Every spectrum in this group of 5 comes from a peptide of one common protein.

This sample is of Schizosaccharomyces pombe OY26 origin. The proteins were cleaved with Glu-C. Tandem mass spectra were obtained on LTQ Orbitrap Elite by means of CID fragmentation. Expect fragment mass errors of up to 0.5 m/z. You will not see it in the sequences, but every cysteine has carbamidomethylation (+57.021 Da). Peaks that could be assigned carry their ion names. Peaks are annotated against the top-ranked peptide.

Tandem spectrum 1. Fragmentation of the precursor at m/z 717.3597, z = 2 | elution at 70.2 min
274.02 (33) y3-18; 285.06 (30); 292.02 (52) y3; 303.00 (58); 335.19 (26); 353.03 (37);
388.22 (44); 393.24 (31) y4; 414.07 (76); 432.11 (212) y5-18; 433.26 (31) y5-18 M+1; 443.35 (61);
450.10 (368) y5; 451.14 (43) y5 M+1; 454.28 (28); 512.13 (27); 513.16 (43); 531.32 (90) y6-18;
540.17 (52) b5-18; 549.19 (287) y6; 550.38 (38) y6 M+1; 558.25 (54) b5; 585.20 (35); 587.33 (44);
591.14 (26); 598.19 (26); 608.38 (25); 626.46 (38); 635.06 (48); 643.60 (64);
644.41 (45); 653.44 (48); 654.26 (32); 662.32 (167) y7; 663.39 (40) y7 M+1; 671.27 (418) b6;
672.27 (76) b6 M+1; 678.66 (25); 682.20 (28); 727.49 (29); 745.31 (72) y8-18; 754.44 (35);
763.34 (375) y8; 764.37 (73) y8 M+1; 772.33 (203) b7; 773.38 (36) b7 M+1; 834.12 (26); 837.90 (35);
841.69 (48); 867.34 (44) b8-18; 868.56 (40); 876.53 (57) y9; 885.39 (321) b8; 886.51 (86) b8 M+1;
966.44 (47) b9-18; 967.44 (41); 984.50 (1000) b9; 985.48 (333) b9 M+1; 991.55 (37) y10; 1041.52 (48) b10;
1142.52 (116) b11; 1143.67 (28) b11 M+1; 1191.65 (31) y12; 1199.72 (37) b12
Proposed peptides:
#1 NKEADITLVGTGSE	0.99

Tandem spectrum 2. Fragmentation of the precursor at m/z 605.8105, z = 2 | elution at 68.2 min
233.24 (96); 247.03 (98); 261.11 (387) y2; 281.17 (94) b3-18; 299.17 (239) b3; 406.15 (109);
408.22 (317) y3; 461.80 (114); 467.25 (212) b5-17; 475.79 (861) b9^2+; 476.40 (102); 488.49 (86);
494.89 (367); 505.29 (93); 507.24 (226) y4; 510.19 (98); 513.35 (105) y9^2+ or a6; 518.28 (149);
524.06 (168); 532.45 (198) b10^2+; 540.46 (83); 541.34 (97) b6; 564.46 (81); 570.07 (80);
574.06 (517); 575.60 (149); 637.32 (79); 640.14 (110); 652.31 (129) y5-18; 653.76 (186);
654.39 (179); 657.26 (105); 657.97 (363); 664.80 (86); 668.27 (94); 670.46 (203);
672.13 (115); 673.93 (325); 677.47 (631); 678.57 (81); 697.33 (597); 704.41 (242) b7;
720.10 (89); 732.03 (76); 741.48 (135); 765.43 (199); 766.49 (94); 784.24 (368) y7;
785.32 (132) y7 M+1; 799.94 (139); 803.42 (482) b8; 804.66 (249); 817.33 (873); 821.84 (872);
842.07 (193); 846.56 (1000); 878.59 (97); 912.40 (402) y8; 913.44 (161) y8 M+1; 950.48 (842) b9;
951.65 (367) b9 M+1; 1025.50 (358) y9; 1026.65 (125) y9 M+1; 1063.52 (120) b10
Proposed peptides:
#1 NALKGGYVM(+15.99)LE	0.99

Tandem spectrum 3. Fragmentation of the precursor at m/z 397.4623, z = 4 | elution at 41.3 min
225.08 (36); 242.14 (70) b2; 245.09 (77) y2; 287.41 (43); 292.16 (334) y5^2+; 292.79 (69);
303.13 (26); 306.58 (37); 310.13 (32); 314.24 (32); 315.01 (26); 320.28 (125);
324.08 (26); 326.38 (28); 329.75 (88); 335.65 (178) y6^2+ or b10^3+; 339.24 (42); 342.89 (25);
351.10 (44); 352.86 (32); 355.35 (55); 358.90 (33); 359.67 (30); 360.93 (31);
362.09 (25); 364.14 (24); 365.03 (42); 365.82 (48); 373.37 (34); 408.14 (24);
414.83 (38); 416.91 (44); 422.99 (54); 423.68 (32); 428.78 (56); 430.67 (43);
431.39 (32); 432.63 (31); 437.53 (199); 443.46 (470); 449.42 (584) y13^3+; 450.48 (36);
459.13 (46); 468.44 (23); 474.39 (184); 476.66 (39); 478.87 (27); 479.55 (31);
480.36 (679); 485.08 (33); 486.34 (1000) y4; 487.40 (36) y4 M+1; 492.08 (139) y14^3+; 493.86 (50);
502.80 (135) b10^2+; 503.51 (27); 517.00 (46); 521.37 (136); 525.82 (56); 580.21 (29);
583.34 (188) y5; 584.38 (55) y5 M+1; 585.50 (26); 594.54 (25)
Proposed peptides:
#1 LQGTHSVHGSPLKPE	0.99

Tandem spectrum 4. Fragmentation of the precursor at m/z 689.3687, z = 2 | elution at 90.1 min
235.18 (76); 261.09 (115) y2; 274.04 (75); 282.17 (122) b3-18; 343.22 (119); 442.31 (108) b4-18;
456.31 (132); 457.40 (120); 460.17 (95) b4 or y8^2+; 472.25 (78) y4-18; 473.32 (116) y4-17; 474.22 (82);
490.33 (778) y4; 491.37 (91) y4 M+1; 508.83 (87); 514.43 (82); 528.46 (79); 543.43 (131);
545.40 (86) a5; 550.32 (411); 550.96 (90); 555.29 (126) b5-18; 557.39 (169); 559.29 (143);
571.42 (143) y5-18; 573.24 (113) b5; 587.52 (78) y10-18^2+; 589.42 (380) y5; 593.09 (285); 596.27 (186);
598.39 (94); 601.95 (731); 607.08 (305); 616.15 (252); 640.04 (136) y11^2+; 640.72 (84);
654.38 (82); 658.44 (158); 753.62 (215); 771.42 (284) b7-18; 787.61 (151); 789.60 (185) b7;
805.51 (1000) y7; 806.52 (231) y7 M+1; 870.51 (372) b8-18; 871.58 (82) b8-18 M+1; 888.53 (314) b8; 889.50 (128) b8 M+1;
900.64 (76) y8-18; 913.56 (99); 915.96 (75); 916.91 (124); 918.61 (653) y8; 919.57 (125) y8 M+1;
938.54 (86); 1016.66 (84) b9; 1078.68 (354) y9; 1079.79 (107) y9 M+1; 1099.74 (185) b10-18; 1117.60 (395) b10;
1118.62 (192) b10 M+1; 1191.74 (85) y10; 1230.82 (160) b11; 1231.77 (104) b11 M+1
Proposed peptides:
#1 VSLCIDTVKTLE	0.99

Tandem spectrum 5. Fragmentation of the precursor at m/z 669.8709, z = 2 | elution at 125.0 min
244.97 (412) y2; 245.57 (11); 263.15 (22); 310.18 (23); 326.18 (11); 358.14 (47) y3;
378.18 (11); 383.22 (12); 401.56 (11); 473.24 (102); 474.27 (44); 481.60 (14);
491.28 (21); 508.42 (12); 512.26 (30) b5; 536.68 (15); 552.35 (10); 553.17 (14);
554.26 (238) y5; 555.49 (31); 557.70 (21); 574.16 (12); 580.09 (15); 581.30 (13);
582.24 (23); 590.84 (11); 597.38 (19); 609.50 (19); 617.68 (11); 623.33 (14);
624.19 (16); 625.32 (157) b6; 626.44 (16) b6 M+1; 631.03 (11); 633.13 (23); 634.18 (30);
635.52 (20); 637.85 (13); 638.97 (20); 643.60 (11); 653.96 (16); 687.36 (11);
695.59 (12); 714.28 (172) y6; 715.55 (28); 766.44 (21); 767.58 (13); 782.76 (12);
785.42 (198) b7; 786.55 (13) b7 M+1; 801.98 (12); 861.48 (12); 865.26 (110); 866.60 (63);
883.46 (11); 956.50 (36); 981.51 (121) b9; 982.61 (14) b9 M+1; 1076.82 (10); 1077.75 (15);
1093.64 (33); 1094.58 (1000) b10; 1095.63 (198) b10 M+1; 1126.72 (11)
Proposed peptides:
#1 IVLDALCPVLPE	0.99

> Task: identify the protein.
Probable transketolase (SPBC2G5.05, Q9URM2).

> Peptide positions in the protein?
LQGTHSVHGSPLKPE (261-275), IVLDALCPVLPE (368-379), NALKGGYVMLE (544-554), NKEADITLVGTGSE (555-568), VSLCIDTVKTLE (569-580).

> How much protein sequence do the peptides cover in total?
64 of 685 residues; coverage 9%.